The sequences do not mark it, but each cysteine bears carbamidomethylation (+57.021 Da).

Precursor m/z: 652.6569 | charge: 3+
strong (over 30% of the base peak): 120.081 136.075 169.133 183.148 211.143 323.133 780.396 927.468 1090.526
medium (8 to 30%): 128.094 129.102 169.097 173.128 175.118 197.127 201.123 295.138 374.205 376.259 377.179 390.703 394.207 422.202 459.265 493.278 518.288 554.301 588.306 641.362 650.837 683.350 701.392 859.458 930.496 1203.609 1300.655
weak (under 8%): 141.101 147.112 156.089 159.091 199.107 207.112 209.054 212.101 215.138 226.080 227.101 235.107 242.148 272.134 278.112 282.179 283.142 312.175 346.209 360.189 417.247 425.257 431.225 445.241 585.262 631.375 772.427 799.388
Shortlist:
- (pyro)-QNPVYAPLYFPEELHR, probability 0.99
Modifications: cyclisation to pyroglutamate on the N-terminus
Chemical formula: C93H130N22O25
Bonds covered: 14 of 15
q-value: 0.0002
Neutral mass: 1954.949 Da
Assignments: Imm-F 120.081; Imm-Y 136.075; int. AP-CO 141.101; int. AP 169.097; int. PV-CO 169.133; y1 175.118; int. PL-CO 183.148; int. PV 197.127; int. PE-CO 199.107; int. YA-CO 207.112; b2-NH3 209.054; int. PL 211.143; int. NP 212.101; b2 226.080; int. PE 227.101; int. YA 235.107; int. APL 282.179; a3 295.138; y2 312.175; b3 323.133; int. PVY 360.189; int. PLY 374.205; y6++ 390.703; a4 394.207; b4 422.202; y3 425.257; int. PVYA 431.225; int. YAPL 445.241; y4 554.301; b5 585.262; int. PVYAPL 641.362; y10++ 650.837; y5 683.350; y6 780.396; y7 927.468; y8 1090.526; y9 1203.609; y10 1300.655

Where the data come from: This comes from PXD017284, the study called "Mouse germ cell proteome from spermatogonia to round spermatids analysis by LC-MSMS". This one is from Mus musculus. Sample details: material: male germ cells; fraction: fraction 3. Protease used: trypsin. Acquired on Q Exactive HF with HCD.